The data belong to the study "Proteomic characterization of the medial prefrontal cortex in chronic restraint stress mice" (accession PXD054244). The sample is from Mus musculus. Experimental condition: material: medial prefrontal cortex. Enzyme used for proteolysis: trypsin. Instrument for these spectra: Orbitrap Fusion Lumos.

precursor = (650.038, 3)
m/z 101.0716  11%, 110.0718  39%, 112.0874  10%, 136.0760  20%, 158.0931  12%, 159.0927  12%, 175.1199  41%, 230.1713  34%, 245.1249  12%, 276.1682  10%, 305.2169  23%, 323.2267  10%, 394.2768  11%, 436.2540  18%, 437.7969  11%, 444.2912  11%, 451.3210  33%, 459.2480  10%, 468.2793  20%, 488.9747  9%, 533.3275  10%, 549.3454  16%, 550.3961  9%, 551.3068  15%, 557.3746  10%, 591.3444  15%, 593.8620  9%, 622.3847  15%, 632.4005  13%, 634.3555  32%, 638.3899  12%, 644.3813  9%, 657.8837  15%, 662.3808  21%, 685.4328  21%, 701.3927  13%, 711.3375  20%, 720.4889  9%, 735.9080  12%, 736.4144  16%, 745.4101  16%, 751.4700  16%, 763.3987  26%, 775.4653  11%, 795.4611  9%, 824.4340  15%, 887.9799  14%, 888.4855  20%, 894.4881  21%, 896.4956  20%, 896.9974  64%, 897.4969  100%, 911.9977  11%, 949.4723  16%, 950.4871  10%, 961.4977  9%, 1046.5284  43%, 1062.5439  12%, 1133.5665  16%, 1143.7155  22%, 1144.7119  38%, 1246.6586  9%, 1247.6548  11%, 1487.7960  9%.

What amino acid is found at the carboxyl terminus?
Arginine, R.

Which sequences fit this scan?
(+304.21)-RLQLSPWESSVVSR
Reliability: almost certain

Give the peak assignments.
{"y9": 1046.5284, "y1": 175.1199, "y6": 634.3555, "y7": 763.3987, "tag ion": 305.2169, "b3-NH3": 685.4328, "b10-H2O++ 13C": 736.4144, "y10": 1133.5665, "y8": 949.4723, "b8++": 657.8837, "b9++": 701.3927, "y1-NH3": 158.0931, "y2-NH3": 245.1249, "b10-H2O++": 735.9080, "immonium W": 159.0927, "immonium Q": 101.0716, "y11 13C": 1247.6548, "immonium R-NH3": 112.0874, "b2-NH3": 557.3746, "y13": 1487.7960, "y11": 1246.6586}

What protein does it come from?
Ensconsin (Map7, O88735), residues 215 to 228.

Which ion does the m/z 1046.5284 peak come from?
m/z 1046.5284: y9, the last 9 residues (PWESSVVSR), charge 1+.

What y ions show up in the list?
y1, y6, y7, y8, y9, y10, y11 and y13.

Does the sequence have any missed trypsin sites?
missed=1; after R1.